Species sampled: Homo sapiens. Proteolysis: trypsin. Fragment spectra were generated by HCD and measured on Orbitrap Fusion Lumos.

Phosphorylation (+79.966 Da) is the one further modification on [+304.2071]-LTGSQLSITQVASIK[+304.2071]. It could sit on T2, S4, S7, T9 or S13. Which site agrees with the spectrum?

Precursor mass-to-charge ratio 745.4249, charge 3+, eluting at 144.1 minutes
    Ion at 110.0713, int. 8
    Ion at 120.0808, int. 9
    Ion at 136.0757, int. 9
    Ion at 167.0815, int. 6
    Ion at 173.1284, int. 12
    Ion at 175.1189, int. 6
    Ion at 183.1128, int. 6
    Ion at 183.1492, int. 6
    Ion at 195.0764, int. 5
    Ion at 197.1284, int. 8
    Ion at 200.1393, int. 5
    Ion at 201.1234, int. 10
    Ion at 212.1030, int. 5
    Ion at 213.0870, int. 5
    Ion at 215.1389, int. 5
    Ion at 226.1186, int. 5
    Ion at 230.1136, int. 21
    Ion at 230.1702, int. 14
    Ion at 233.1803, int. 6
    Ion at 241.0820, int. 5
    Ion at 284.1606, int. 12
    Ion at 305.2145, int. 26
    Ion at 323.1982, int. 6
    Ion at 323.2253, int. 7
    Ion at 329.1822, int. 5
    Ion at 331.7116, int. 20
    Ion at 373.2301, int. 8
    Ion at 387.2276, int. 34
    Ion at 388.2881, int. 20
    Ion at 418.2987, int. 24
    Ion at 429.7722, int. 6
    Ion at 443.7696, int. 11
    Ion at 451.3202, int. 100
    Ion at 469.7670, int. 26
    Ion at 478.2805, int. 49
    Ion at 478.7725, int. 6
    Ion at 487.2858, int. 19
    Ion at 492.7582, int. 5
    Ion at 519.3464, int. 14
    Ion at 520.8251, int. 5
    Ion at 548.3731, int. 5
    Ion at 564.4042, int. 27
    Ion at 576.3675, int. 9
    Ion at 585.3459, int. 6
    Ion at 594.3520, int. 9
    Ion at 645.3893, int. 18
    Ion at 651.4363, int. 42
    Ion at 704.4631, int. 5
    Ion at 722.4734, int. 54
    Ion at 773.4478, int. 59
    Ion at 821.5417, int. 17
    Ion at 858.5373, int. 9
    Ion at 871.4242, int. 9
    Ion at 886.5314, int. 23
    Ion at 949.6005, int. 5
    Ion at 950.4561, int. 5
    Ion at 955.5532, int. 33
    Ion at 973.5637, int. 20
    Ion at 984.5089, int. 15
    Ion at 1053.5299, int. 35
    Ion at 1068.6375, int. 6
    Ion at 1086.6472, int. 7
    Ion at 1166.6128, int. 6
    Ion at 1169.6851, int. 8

The site is S4: [+304.2071]-LTGS[+79.9663]QLSITQVASIK[+304.2071]. On the basis of b2 at 519.3464 and b3 at 576.3675, the site that fits is S4, not T2. ion(s): b5 at 871.4242 and b6 at 984.5089 | fits: S4 | does not fit: S7. Ion(s) b5 at 871.4242 and b6 at 984.5089: match for S4, no match for T9.

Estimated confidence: 99%
Fragment matches: 173.1284: LS-CO internal | 183.1128: LS-H2O internal | 197.1284: IT-H2O internal | 201.1234: LS internal | 212.1030: TQ-H2O internal | 215.1389: IT internal | 230.1136: TQ internal | 305.2145: intact tag | 329.1822: QLS internal | 418.2987: b1 | 451.3202: y1 | 519.3464: b2 | 548.3731: a3 | 564.4042: y2 | 576.3675: b3 | 645.3893: b4-H3PO4 | 651.4363: y3 | 704.4631: y4-H2O | 722.4734: y4 | 773.4478: b5-H3PO4 | 821.5417: y5 | 871.4242: b5 | 886.5314: b6-H3PO4 | 949.6005: y6 | 973.5637: b7-H3PO4 | 984.5089: b6 | 1053.5299: b7-H2O | 1086.6472: b8-H3PO4 | 1166.6128: b8-H2O